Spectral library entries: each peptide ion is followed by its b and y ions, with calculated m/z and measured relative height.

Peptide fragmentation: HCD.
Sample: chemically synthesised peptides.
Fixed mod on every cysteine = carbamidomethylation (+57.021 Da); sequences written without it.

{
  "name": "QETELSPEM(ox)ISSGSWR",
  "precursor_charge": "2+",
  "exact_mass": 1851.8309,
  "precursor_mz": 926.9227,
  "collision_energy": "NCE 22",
  "masses": [175.119, 258.108, 359.156, 361.198, 448.230, 488.199, 505.252, 583.269, 592.284, 601.283, 626.785, 679.316, 683.327, 688.315, 792.400, 798.372, 939.435, 1061.446, 1165.531, 1174.530, 1252.563, 1261.562, 1365.647, 1595.737],
  "heights": [5, 9, 3, 2, 2, 12, 7, 16, 9, 29, 9, 24, 6, 37, 7, 11, 6, 2, 100, 8, 66, 5, 11, 4],
  "label": ["y1", "b2", "b3", "y2", "y3", "b4", "y4", "y10++", "y5", "b5", "y11++", "y6", "y12++", "b6", "y7", "y14++", "y8", "b9", "y10", "b10", "y11", "b11", "y12", "y14"]
}

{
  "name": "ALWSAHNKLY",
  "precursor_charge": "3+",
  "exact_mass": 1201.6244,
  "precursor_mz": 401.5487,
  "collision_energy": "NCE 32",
  "masses": [182.081, 185.128, 295.165, 337.685, 373.203, 416.719, 423.260, 509.759, 537.303, 674.362, 832.431],
  "heights": [100, 19, 35, 15, 8, 18, 31, 9, 7, 17, 22],
  "label": ["y1", "b2", "y2", "y5++", "y6++", "y7++", "y3", "y8++", "y4", "y5", "y7"]
}

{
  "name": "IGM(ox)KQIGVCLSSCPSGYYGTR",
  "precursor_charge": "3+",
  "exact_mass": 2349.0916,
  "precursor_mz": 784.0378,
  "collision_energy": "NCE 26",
  "masses": [171.113, 175.119, 276.167, 318.148, 333.188, 372.707, 402.188, 422.241, 446.243, 450.714, 496.251, 502.257, 530.729, 558.799, 574.245, 574.302, 602.315, 617.761, 645.831, 659.315, 674.304, 687.386, 716.336, 725.846, 744.407, 754.319, 803.368, 832.364, 843.476, 888.906, 900.421, 1003.506, 1016.983, 1060.452, 1116.590, 1119.011, 1147.484, 1203.622, 1234.516, 1290.654, 1347.600, 1450.685, 1507.630],
  "heights": [1, 2, 1, 2, 5, 1, 1, 2, 1, 22, 6, 10, 12, 5, 1, 6, 5, 1, 2, 3, 1, 10, 9, 2, 4, 3, 11, 1, 16, 1, 100, 7, 1, 18, 4, 1, 19, 2, 21, 2, 5, 2, 2],
  "label": ["b2", "y1", "y2", "b3", "y3", "b7++", "y7++", "b8++", "b4", "y8++", "y4", "b9++", "y9++", "b10++", "y10++", "b5", "b11++", "y11++", "b12++", "y5", "y12++", "b6", "y6", "b13++", "b7", "y13++", "y7", "y15++", "b8", "y16++", "y8", "b9", "y18++", "y9", "b10", "y20++", "y10", "b11", "y11", "b12", "y12", "b13", "y13"]
}

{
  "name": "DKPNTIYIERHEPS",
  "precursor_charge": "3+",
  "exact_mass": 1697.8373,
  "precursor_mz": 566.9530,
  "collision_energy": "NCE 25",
  "masses": [106.050, 203.103, 244.129, 278.640, 313.156, 332.145, 335.182, 341.182, 416.714, 434.220, 455.225, 469.204, 515.751, 556.273, 572.293, 615.828, 622.817, 625.305, 669.357, 679.839, 684.357, 728.365, 748.878, 754.348, 832.420, 867.432, 1030.495, 1074.547, 1143.579, 1244.627],
  "heights": [1, 24, 13, 1, 3, 1, 1, 1, 1, 1, 1, 1, 2, 3, 1, 1, 1, 1, 2, 3, 4, 100, 19, 2, 1, 2, 4, 1, 1, 1],
  "label": ["y1", "y2", "b2", "b5++", "y5++", "y3", "b6++", "b3", "b7++", "y7++", "b4", "y4", "y8++", "b5", "y9++", "b10++", "y10++", "y5", "b6", "y11++", "b11++", "y12++", "b12++", "y6", "b7", "y7", "y8", "b9", "y9", "y10"]
}

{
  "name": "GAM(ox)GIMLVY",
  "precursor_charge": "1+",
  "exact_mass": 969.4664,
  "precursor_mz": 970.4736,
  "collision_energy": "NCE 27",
  "masses": [182.081, 276.101, 281.150, 333.123, 394.234, 446.207, 525.274, 577.247, 690.331, 789.400, 842.415],
  "heights": [1, 14, 9, 43, 2, 74, 7, 85, 100, 61, 1],
  "label": ["y1", "b3", "y2", "b4", "y3", "b5", "y4", "b6", "b7", "b8", "y7"]
}

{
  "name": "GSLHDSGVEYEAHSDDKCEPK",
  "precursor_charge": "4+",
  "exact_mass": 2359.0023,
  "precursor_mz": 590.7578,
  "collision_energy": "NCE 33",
  "masses": [145.061, 147.113, 244.166, 258.145, 299.135, 327.646, 331.171, 373.208, 377.180, 388.684, 395.204, 441.701, 489.713, 493.545, 510.231, 533.239, 558.243, 593.761, 597.263, 654.284, 658.283, 661.334, 701.629, 706.289, 739.324, 739.814, 753.353, 776.361, 792.832, 804.336, 850.345, 882.381, 882.395, 891.388, 978.420, 1045.458, 1115.479, 1186.516, 1245.538],
  "heights": [4, 12, 85, 2, 2, 3, 7, 5, 3, 33, 12, 6, 7, 13, 15, 17, 41, 47, 10, 100, 48, 11, 6, 5, 5, 97, 63, 7, 9, 66, 4, 37, 37, 8, 29, 5, 7, 2, 2],
  "label": ["b2", "y1", "y2", "b3", "b6++", "b7++", "y5++", "y3", "b8++", "y6++", "b4", "b9++", "y8++", "y12+++", "b5", "y4", "y9++", "y10++", "b6", "b7", "y11++", "y5", "y18+++", "b19+++", "y19+++", "y12++", "b8", "y6", "b15++", "y13++", "b16++", "y15++", "b9", "y7", "y8", "b10", "y9", "y10", "b12"]
}

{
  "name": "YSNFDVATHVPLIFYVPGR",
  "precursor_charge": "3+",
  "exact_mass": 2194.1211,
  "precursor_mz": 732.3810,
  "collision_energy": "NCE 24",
  "masses": [165.100, 175.119, 214.634, 232.140, 251.103, 296.166, 329.193, 365.146, 369.700, 426.242, 428.262, 512.214, 518.230, 531.311, 567.764, 580.845, 591.325, 616.291, 627.241, 649.374, 672.833, 699.898, 726.309, 729.375, 735.417, 738.393, 784.951, 797.346, 802.909, 842.464, 851.477, 884.441, 898.394, 915.999, 933.975, 964.561, 973.020, 1016.536, 1035.453, 1061.614, 1134.521, 1160.683, 1297.742, 1344.658, 1398.789, 1457.742, 1604.811],
  "heights": [1, 2, 1, 1, 27, 1, 42, 13, 12, 5, 33, 8, 21, 37, 18, 5, 72, 8, 9, 4, 27, 6, 4, 18, 17, 100, 18, 1, 11, 49, 32, 10, 1, 29, 2, 8, 50, 33, 9, 68, 28, 4, 1, 15, 1, 8, 1],
  "label": ["y3++", "y1", "y4++", "y2", "b2", "y5++", "y3", "b3", "y6++", "y7++", "y4", "b4", "b9++", "y9++", "b10++", "y10++", "y5", "b11++", "b5", "y11++", "b12++", "y12++", "b6", "b13++", "y13++", "y6", "y14++", "b7", "b14++", "y15++", "y7", "b15++", "b8", "y16++", "b16++", "y8", "y17++", "y18++", "b9", "y9", "b10", "y10", "y11", "b12", "y12", "b13", "b14"]
}

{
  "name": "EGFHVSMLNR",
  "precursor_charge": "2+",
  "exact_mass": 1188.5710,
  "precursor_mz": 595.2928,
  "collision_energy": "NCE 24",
  "masses": [175.119, 187.071, 289.162, 334.140, 402.246, 428.727, 471.199, 502.261, 530.771, 533.286, 570.267, 620.318, 657.299, 719.387, 788.340, 856.446, 901.424, 1003.514, 1015.467],
  "heights": [8, 3, 5, 3, 7, 79, 36, 24, 40, 11, 43, 100, 6, 61, 2, 16, 4, 1, 4],
  "label": ["y1", "b2", "y2", "b3", "y3", "y7++", "b4", "y8++", "y9++", "y4", "b5", "y5", "b6", "y6", "b7", "y7", "b8", "y8", "b9"]
}

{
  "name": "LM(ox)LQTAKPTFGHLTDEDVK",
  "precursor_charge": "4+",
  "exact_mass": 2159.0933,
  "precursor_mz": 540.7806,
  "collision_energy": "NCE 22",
  "masses": [147.113, 181.108, 246.181, 261.127, 374.211, 410.208, 447.904, 453.558, 485.599, 490.251, 496.256, 502.269, 519.282, 519.935, 553.618, 557.624, 596.304, 600.638, 605.278, 631.307, 633.999, 638.980, 671.353, 674.354, 679.833, 683.010, 706.325, 819.409, 829.923, 957.967],
  "heights": [6, 2, 69, 19, 5, 3, 21, 7, 9, 4, 3, 4, 10, 3, 6, 7, 7, 3, 3, 4, 92, 100, 7, 5, 23, 46, 11, 5, 3, 3],
  "label": ["y1", "y3++", "y2", "b2", "b3", "y7++", "b12+++", "y12+++", "b13+++", "y4", "y13+++", "b4", "b14+++", "y14+++", "y15+++", "b15+++", "y16+++", "b16+++", "y5", "y11++", "y17+++", "b17+++", "b12++", "b6", "y12++", "y18+++", "y6", "y7", "y15++", "b17++"]
}

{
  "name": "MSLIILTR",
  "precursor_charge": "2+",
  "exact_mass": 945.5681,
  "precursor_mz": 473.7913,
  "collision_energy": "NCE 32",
  "masses": [175.119, 219.080, 276.167, 308.213, 332.164, 389.251, 445.248, 502.335, 615.419, 728.503, 815.535],
  "heights": [12, 23, 7, 1, 15, 26, 3, 97, 100, 39, 59],
  "label": ["y1", "b2", "y2", "y5++", "b3", "y3", "b4", "y4", "y5", "y6", "y7"]
}

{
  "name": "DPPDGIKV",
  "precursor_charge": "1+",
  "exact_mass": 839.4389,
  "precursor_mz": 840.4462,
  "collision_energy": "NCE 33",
  "masses": [213.087, 246.181, 310.140, 416.287, 482.188, 595.272, 628.366, 725.419],
  "heights": [5, 10, 6, 11, 8, 6, 13, 100],
  "label": ["b2", "y2", "b3", "y4", "b5", "b6", "y6", "y7"]
}

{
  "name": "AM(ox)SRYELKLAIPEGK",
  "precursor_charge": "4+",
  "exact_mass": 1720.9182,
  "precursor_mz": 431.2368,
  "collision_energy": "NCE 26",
  "masses": [147.113, 204.134, 215.618, 219.080, 231.610, 272.160, 306.112, 313.142, 333.177, 364.221, 370.199, 377.663, 393.878, 428.269, 430.230, 431.573, 434.205, 462.213, 472.945, 484.811, 498.253, 501.956, 543.314, 550.968, 554.795, 590.313, 614.351, 625.276, 630.864, 646.855, 727.435, 754.319, 855.530, 867.403, 995.498, 1108.582],
  "heights": [4, 32, 59, 5, 2, 1, 1, 1, 10, 1, 1, 2, 4, 1, 100, 3, 1, 1, 1, 2, 5, 25, 5, 15, 9, 32, 6, 1, 1, 5, 3, 3, 1, 7, 2, 1],
  "label": ["y1", "y2", "y4++", "b2", "b4++", "y5++", "b3", "b5++", "y3", "y7++", "b9+++", "b6++", "b10+++", "y8++", "y4", "b11+++", "b7++", "b4", "y12+++", "y9++", "b8++", "y13+++", "y5", "y14+++", "b9++", "b10++", "y6", "b5", "y11++", "b11++", "y7", "b6", "y8", "b7", "b8", "b9"]
}